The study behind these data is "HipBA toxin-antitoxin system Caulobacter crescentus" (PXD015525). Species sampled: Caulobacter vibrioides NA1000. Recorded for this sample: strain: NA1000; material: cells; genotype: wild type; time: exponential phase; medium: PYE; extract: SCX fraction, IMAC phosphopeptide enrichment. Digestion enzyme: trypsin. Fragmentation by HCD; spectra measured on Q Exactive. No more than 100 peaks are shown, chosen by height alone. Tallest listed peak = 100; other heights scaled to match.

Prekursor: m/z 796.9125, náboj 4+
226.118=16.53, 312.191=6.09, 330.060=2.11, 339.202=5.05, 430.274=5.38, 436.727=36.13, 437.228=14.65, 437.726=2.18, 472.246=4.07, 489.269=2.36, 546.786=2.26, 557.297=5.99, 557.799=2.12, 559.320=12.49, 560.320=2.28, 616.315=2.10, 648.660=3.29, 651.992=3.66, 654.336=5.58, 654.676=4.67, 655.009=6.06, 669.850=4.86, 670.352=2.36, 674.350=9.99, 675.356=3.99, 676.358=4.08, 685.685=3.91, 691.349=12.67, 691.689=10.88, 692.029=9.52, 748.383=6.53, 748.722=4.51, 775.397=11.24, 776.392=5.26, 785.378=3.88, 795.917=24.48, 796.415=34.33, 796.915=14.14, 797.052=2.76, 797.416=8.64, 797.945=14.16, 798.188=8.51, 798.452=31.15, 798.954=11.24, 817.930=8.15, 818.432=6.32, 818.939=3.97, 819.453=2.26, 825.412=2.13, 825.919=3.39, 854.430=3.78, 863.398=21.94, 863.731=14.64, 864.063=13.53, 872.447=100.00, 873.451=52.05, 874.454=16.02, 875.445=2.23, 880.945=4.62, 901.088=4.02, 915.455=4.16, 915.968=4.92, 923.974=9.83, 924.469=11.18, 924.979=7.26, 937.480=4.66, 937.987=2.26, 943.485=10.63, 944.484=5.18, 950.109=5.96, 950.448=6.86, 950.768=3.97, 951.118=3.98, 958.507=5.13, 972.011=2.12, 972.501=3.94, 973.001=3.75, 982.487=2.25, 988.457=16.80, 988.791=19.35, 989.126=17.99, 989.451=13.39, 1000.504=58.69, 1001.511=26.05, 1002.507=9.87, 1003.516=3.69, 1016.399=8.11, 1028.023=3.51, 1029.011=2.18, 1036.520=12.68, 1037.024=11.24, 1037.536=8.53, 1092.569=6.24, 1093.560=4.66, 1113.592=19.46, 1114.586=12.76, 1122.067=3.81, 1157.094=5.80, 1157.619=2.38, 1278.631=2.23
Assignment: TPLGTVLHTGDWKIDPDPQLGAPTDEAAIR (99%)
PTMs: none
Molecular formula: C141H222N38O46
Backbone bonds with an ion: 15 of 29
Species: Caulobacter vibrioides
Measured neutral mass: 3183.621 Da
Residues the ladder does not order: T1-L3, G4-G10, K13-D15, P16-D17, A27-R30
Peaks accounted for:
y4: 430.274
y5: 559.320
y6: 674.350
y7: 775.397
y8: 872.447
y8++: 436.727
y9: 943.485
y9++: 472.246
y10: 1000.504
y11: 1113.592
y11++: 557.297
y13++: 669.850
b3: 312.191
b10++: 489.269
b11: 1092.569
b11++: 546.786
b12: 1278.631
b15++: 817.930
b17++: 923.974
b17+++: 616.315
b18++: 972.501
b18+++: 648.660
b19++: 1036.520
b19+++: 691.349
b22++: 1157.094
y8-H2O: 854.430
y10-H2O: 982.487
y17-H2O++: 880.945
b17-NH3++: 915.455
b19-NH3++: 1028.023
precursor++++: 796.915
internal PQ: 226.118
internal PQL: 339.202
y8++ isotope: 437.228
y8++ 2nd isotope: 437.726
y11++ isotope: 557.799
y5 isotope: 560.320
y13++ isotope: 670.352
y6 isotope: 675.356
b19+++ isotope: 691.689
b19+++ 2nd isotope: 692.029
b15++ isotope: 818.432
b15++ 2nd isotope: 818.939
y8 isotope: 873.451
y8 2nd isotope: 874.454
b17++ isotope: 924.469
y9 isotope: 944.484
b18++ isotope: 973.001
y10 isotope: 1001.511
y10 2nd isotope: 1002.507
y10 3rd isotope: 1003.516
b19++ isotope: 1037.024
y11 isotope: 1114.586